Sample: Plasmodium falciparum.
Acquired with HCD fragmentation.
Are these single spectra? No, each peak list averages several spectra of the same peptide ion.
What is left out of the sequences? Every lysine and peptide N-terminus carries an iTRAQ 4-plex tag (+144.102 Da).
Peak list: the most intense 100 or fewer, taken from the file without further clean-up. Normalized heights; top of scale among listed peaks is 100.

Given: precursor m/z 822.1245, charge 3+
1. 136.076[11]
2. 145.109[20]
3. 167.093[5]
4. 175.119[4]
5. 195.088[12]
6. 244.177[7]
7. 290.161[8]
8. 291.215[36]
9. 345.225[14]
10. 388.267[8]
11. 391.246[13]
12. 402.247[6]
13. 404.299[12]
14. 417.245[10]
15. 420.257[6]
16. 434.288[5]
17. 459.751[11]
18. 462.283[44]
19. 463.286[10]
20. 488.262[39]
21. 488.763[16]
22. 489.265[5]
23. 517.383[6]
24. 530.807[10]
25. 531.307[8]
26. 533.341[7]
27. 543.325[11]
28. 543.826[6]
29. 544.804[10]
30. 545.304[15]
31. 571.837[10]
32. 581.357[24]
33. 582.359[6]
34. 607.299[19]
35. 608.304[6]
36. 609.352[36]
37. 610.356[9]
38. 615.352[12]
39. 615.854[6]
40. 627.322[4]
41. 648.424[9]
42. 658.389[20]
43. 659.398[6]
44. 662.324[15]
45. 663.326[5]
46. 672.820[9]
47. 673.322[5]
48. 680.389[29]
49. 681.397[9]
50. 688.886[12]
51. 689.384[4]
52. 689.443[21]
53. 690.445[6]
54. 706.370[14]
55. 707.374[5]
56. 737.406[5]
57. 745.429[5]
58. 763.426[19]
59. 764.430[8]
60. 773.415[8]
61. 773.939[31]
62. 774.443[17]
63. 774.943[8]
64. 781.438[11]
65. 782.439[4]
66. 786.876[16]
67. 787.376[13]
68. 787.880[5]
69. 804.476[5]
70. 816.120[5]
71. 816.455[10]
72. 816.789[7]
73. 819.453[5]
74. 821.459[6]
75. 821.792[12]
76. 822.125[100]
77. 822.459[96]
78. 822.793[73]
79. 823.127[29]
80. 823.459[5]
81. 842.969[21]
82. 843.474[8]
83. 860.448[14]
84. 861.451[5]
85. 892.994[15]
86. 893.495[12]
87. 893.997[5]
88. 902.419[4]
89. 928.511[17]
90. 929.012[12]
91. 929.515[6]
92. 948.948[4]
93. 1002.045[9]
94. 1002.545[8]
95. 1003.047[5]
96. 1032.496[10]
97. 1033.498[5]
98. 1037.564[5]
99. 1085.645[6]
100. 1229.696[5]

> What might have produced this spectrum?
1. VFAFATHGLFSGPAIDRIEK - 99%

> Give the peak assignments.
145.11 = whole tag, 167.09 = internal HG-CO, 195.09 = internal HG, 244.18 = b1, 291.22 = y1, 345.23 = y4²⁺, 391.25 = b2, 402.25 = y2-H2O, 420.26 = y2, 434.29 = a3, 459.75 = b7²⁺, 462.28 = b3, 463.29 = b3 M+1, 488.26 = b8²⁺, 488.76 = b8²⁺ M+1, 489.27 = b8²⁺ M+2, 533.34 = y3, 543.33 = y8²⁺, 543.83 = y8²⁺ M+1, 544.80 = b9²⁺, 571.84 = y9²⁺, 581.36 = a4, 582.36 = a4 M+1, 609.35 = b4, 610.36 = b4 M+1, 615.35 = y10²⁺, 615.85 = y10²⁺ M+1, 680.39 = b5, 681.40 = b5 M+1, 688.89 = y11²⁺, 689.38 = y11²⁺ M+1, 689.44 = y4, 690.45 = y4 M+1, 745.43 = y12²⁺, 763.43 = b6-H2O, 764.43 = b6-H2O M+1, 773.94 = y13²⁺, 774.44 = y13²⁺ M+1, 774.94 = y13²⁺ M+2, 781.44 = b6, 782.44 = b6 M+1, 804.48 = y5, 816.12 = precursor-H2O³⁺, 816.46 = precursor-NH3³⁺, 816.79 = precursor-NH3³⁺ M+1, 822.13 = precursor³⁺, 822.46 = precursor³⁺ M+1, 822.79 = precursor³⁺ M+2, 823.13 = precursor³⁺ M+3, 892.99 = y15²⁺, 893.50 = y15²⁺ M+1, 894.00 = y15²⁺ M+2, 928.51 = y16²⁺, 929.01 = y16²⁺ M+1, 929.52 = y16²⁺ M+2, 1002.05 = y17²⁺, 1002.55 = y17²⁺ M+1, 1003.05 = y17²⁺ M+2, 1037.56 = y18²⁺, 1085.65 = y8, 1229.70 = y10